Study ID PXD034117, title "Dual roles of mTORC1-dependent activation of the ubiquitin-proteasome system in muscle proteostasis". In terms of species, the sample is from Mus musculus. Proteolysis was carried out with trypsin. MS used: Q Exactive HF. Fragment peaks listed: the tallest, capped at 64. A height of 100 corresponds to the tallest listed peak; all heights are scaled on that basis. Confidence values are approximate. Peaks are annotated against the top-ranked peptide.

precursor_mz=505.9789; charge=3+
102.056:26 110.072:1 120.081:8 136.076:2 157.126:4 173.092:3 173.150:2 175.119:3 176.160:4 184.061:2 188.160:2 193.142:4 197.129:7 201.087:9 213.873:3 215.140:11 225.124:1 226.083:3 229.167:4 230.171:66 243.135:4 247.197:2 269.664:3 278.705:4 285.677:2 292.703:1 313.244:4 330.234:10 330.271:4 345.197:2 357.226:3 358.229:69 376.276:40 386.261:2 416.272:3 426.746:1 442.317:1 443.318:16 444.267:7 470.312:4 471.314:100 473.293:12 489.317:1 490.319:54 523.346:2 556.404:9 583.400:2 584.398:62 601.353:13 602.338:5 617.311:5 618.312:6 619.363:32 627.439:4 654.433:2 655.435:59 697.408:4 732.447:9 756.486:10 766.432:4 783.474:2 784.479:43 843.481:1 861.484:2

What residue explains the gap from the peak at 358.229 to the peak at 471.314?
Here the gap is 113.085, a match for leucine or isoleucine (L/I) with its residue mass of 113.084.

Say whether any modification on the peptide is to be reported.
Yes, it carries a TMT 6/10/11-plex tag on the N-terminus and a TMT 6/10/11-plex tag on K9.

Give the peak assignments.
376.276 y1, 490.319 y2, 619.363 y3, 732.447 y4, 861.484 y5, 358.229 b1, 471.314 b2, 584.398 b3, 655.435 b4, 784.479 b5, 473.293 y2-NH3, 601.353 y3-H2O, 602.338 y3-NH3, 843.481 y5-H2O, 330.234 a1, 443.318 a2, 556.404 a3, 627.439 a4, 756.486 a5, 173.092 internal AE-CO, 201.087 internal AE, 215.140 internal EL-CO, 225.124 internal EL-H2O, 243.135 internal EL, 102.056 Imm-E, 230.171 whole tag

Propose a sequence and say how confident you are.
[TMT6plex]-QLIAELENK[TMT6plex]
Probability correct: 0.99

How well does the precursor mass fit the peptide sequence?
The deviation from the calculated m/z of 505.9764 is +4.9 ppm.

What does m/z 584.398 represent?
It is b3 at m/z 584.398: the first 3 residues (QLI), charge 1+.